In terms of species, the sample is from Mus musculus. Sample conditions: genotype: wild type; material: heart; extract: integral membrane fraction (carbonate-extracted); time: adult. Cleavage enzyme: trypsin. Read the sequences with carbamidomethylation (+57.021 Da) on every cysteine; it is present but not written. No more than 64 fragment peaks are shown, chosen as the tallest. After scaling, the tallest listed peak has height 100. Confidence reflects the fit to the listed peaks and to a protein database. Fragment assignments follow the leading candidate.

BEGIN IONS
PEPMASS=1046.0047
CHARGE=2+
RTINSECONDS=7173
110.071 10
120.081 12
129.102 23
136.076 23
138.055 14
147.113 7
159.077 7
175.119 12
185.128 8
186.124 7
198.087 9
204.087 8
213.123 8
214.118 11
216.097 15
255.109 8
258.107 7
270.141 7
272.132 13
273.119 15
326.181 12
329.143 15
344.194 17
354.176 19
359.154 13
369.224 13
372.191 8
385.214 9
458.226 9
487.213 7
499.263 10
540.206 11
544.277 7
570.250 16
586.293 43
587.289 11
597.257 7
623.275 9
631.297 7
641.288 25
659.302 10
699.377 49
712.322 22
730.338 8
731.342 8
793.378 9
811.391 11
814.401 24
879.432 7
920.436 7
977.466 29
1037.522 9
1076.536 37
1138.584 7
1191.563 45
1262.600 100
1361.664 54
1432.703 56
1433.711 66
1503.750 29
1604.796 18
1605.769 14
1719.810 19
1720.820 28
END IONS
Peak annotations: 175.12: y1 +R, 272.13: y2 +D[-18.0106], 385.21: y3 +I, 499.26: y4 +N, 586.29: y5 +S, 699.38: y6 +I, 814.40: y7 +D, 977.47: y8 +Y, 1076.54: y9 +V, 1191.56: y10 +D, 1262.60: y11 +A, 1361.66: y12 +V, 1432.70: y13 +A, 1503.75: y14 +A, 1604.80: y15 +T, 1719.81: y16 +D, 159.08: b2 +GT, 216.10: b3 +G, 273.12: b4 +G, 372.19: b5 +V, 487.21: b6 +D, 659.30: b8 +TA, 730.34: b9 +A, 587.29: y10-18^2+, 198.09: b3-18, 255.11: b4-18, 354.18: b5-18, 570.25: b7-18, 641.29: b8-18, 712.32: b9-18, 811.39: b10-18, 344.19: a5, 214.12: internal GGV, 329.14: internal GGVD, 359.15: internal DTAA, 136.08: immonium Y, 1433.71: y13 M+1, 1720.82: y16 M+1
Peptide: GTGGVDTAAVADVYDISNID[-18.0106]R
Est. probability: 90%
Other possibilities: none found
Molecular formula: C88H139N25O34 | Matched intensity: 79% | Backbone bonds with an ion: 19 of 20 | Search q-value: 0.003 | Protein match: Creatine kinase S-type, mitochondrial (Ckmt2, Q6P8J7)